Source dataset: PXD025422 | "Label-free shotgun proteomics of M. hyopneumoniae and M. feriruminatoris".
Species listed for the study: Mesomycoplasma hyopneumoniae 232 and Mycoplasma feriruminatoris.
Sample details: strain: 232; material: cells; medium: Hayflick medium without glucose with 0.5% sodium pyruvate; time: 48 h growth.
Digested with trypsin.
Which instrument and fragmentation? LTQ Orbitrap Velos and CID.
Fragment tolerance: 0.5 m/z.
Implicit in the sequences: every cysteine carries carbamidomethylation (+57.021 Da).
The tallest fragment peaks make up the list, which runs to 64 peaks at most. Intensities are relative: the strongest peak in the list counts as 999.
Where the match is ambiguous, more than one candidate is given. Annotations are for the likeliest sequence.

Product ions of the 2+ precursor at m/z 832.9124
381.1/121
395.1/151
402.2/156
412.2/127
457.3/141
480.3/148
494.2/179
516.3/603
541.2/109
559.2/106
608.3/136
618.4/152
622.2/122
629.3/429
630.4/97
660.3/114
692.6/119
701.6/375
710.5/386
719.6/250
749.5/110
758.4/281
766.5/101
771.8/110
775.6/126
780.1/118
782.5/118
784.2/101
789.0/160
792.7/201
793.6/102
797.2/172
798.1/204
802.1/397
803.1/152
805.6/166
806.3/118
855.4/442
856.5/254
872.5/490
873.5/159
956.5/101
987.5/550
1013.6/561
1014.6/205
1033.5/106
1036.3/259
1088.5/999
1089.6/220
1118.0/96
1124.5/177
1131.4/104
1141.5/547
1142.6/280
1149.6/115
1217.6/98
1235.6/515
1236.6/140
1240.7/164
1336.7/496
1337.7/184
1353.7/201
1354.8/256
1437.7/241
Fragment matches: {"y3": 402.2, "b4-H2O": 412.2, "y8++": 494.2, "y4": 516.3, "b5-H2O": 559.2, "y10++": 618.4, "y5": 629.3, "y5 iso1": 630.4, "b6-H2O": 660.3, "y12++": 719.6, "y6": 758.4, "y7-NH3": 855.4, "y7-NH3 iso1": 856.5, "y7": 872.5, "y7 iso1": 873.5, "y8": 987.5, "b9": 1036.3, "y9": 1088.5, "y9 iso1": 1089.6, "b10": 1149.6, "y10-H2O": 1217.6, "y10": 1235.6, "y10 iso1": 1236.6, "y11": 1336.7, "y11 iso1": 1337.7, "y12": 1437.7}
Proposed peptide: NLTTFTDNEINNLR, confident
Modified residues: none
Error: -3.8 ppm
Matched intensity: 52%
Backbone bonds with an ion: 10 of 13
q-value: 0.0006